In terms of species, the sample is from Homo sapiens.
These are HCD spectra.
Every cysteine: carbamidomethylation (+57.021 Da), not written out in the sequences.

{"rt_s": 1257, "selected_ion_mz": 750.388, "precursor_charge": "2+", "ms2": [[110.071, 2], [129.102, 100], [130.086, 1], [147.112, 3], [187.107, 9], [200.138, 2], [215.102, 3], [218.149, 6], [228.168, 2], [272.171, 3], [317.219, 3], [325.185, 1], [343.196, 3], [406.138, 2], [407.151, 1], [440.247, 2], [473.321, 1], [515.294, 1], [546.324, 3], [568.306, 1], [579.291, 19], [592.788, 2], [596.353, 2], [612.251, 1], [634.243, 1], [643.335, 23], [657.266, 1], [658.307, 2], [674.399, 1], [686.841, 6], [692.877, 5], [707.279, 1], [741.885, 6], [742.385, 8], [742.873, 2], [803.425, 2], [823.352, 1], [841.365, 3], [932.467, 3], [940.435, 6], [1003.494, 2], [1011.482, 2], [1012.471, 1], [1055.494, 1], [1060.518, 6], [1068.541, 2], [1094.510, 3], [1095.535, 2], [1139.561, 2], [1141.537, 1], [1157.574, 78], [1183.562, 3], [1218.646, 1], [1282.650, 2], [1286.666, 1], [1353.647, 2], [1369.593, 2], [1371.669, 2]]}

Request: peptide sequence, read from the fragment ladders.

With a charge of 2+, the precursor at m/z 750.388 amounts to 1498.761 Da as a neutral molecule.

y ladder as read from the C-terminus, with water plus a proton (19.018) as the base:
y1 147.112: +128.094 = K
y2 218.149: +71.037 = A
y3 317.219: +99.070 = V
y5 546.324: +229.105 = a gap consistent with Q + T
y7 803.425: +257.101 = a gap consistent with A + W, or C(+57.02) + P, or E + Q
y8 932.467: +129.042 = E
y9 1003.494: +71.027 = A
y10 1060.518: +57.024 = G
y11 1157.574: +97.056 = P
Going from the last y ion to the whole peptide (MH+): 342.19 = a gap consistent with R + W

We read the b series from the N-terminus, starting from a proton (1.007):
b2 215.102: +214.095 = a gap consistent with D + V
b3 343.196: +128.094 = K
b4 440.247: +97.051 = P
b? 568.306: +128.059 = a gap consistent with Q, or A + G
b? 1055.494: +487.188 = a gap of unknown composition
b? 1183.562: +128.068 = Q
How far from the last b ion to MH+ minus water? 298.20 = a gap of unknown composition

The complement of y 546.324 lies 101.04 from b 1055.494: T

Together the steps give <214.095>KPGAE<257.101>TQVAK, with each open stretch written as its mass.

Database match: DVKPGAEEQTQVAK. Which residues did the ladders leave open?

The gap of 214.095 is DV, calculated 214.095.
The gap of 257.101 is EQ, calculated 257.101.
Whole peptide: calculated 1498.763 Da, measured 1498.761.

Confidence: almost certain
Assignments:
| m/z | ion |
|---|---|
| 147.11 | y1 |
| 218.15 | y2 |
| 317.22 | y3 |
| 546.32 | y5 |
| 803.43 | y7 |
| 932.47 | y8 |
| 1003.49 | y9 |
| 1060.52 | y10 |
| 1157.57 | y11 |
| 579.29 | y11²⁺ |
| 643.34 | y12²⁺ |
| 692.88 | y13²⁺ |
| 215.10 | b2 |
| 343.20 | b3 |
| 440.25 | b4 |
| 568.31 | b6 |
| 1055.49 | b10 |
| 1183.56 | b11 |
| 1353.65 | b13 |
| 129.10 | y1-H2O |
| 130.09 | y1-NH3 |
| 200.14 | y2-H2O |
| 1139.56 | y11-H2O |
| 325.19 | b3-H2O |
| 187.11 | a2 |
| 741.89 | precursor-NH3²⁺ |
| 228.17 | VK internal |
| 742.39 | precursor-NH3²⁺ 13C |